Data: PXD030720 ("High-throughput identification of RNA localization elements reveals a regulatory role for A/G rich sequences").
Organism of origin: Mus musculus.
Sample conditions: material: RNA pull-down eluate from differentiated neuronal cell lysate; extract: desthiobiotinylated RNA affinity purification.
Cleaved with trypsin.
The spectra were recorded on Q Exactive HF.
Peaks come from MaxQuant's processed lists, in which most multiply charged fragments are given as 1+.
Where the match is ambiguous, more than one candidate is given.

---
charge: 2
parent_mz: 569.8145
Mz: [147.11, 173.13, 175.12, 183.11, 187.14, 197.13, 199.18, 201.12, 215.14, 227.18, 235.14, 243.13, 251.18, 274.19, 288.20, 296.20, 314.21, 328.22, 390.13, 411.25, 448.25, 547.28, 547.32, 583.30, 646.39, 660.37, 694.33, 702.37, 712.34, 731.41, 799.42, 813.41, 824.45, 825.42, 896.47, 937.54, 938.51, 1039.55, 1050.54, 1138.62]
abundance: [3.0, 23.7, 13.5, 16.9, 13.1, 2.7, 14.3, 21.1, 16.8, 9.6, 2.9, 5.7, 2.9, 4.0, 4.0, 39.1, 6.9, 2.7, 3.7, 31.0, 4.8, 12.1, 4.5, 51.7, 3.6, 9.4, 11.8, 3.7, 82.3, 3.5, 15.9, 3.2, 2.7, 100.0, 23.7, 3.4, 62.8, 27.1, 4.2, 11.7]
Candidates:
* VTLLEGDHVR: 0.99
Calculated monoisotopic mass: 1137.6142 Da; Matched intensity: 84%; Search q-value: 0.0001; Organism: Mus musculus; Order not shown by the fragments: G6-D7
Assigned peaks:
- 173.13: a2+
- 175.12: y1+
- 183.11: b2-H2O+
- 187.14: int. TL-CO
- 197.13: int. TL-H2O
- 199.18: int. LL-CO
- 201.12: b2+
- 215.14: int. TL
- 227.18: int. LL
- 243.13: int. LE
- 274.19: y2+
- 296.20: b3-H2O+
- 314.21: b3+
- 328.22: int. TLL
- 411.25: y3+
- 583.30: y5+
- 694.33: y6-H2O+
- 712.34: y6+
- 825.42: y7+
- 938.51: y8+
- 1039.55: y9+
- 1138.62: precursor+